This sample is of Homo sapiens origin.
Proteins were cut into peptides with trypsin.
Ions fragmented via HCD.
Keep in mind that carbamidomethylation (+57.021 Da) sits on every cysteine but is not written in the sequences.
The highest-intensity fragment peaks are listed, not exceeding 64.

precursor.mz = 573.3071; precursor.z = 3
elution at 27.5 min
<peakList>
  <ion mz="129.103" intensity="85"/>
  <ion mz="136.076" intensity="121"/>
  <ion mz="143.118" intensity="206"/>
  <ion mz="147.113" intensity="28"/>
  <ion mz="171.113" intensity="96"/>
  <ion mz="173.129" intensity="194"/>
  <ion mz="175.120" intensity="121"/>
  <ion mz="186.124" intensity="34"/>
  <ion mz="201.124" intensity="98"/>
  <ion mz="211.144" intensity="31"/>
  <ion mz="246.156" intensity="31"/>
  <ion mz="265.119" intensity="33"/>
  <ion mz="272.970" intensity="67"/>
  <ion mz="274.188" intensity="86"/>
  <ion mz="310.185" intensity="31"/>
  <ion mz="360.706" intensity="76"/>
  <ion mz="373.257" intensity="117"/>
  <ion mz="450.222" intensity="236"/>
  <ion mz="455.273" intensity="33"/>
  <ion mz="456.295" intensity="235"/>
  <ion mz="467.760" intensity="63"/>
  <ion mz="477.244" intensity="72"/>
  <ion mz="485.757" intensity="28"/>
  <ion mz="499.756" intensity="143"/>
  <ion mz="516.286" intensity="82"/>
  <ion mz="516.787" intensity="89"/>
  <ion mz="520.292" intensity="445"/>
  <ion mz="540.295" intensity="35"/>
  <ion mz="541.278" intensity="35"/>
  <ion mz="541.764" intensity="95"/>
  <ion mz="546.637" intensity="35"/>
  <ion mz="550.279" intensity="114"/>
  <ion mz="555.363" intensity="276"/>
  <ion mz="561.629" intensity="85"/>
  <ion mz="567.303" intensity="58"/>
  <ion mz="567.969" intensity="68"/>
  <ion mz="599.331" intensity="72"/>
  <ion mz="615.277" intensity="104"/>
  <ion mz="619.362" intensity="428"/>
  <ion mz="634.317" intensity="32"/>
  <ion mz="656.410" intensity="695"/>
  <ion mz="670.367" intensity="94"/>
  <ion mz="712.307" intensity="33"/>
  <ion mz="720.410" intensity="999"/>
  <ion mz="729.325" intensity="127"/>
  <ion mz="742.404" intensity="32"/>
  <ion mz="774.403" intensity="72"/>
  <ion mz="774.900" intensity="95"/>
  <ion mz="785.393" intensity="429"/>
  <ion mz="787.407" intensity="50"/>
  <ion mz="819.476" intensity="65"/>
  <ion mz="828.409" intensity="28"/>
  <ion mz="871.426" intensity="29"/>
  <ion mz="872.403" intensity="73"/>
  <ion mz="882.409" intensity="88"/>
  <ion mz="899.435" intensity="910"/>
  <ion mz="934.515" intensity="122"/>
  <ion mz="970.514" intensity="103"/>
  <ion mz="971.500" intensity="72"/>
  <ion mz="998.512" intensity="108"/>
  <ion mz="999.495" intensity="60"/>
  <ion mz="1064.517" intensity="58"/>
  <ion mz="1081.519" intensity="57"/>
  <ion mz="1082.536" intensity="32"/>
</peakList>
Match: AVQRGSADNVTVM[Oxidation]VVR
Posterior probability: 99%
Protein: Integrin-linked kinase-associated serine/threonine phosphatase 2C (ILKAP, Q9H0C8)
Position in protein: 374-389
Taxon: Homo sapiens
Observed mass: 1716.899 Da
Residues whose order the peaks leave open: A1-V2, Q3-R4, G5-S6
Fragment assignments:
143.118  a2
171.113  b2
173.129  VT-28 internal
175.120  y1
201.124  VT internal
274.188  y2
310.185  y5(2+)
360.706  y6(2+)
373.257  y3
450.222  b9(2+)
455.273  b4
456.295  y4-64
499.756  b10(2+)
520.292  y4
541.278  b11-18(2+)
541.764  b11-17(2+)
550.279  b11(2+)
555.363  y5-64
567.303  precursor-18(3+)
599.331  b6
619.362  y5
656.410  y6-64
670.367  b7
720.410  y6
742.404  y14-64(2+)
774.403  y14(2+)
774.900  y14(2+) isotope
785.393  b8
819.476  y7
882.409  b9-17
899.435  b9
970.514  a10
998.512  b10
1082.536  b11-17